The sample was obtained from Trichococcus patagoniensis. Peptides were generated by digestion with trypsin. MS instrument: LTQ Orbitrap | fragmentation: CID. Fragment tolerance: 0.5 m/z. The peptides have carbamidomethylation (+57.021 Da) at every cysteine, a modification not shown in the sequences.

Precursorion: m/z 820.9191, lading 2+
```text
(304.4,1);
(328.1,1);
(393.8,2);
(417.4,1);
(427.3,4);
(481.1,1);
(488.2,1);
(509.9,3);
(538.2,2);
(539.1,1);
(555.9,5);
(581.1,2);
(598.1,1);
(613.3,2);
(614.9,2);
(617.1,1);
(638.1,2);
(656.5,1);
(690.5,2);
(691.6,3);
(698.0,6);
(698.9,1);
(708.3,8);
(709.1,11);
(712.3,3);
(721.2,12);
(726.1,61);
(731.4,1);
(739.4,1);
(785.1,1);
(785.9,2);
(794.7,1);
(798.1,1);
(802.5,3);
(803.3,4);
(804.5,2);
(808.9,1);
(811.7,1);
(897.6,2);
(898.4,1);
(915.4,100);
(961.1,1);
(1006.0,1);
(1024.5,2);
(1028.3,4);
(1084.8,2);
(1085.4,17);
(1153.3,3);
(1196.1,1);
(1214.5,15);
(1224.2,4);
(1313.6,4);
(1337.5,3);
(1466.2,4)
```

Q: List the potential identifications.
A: AQQVEGLPSNEAIER, 99%

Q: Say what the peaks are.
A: 915.4 y8, 726.1 b7, 1085.4 y10, 1214.5 y11, 721.2 y13^2, 709.1 b7-NH3, 708.3 b7-H2O, 555.9 b5, 1028.3 y9, 1313.6 y12, 1337.5 b13, 712.3 y13-H2O^2, 1153.3 b11, 613.3 b6

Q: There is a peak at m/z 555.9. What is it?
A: Assignment for m/z 555.9: b5, i.e. the first 5 residues (AQQVE), charge 1+.

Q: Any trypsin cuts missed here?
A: It has none.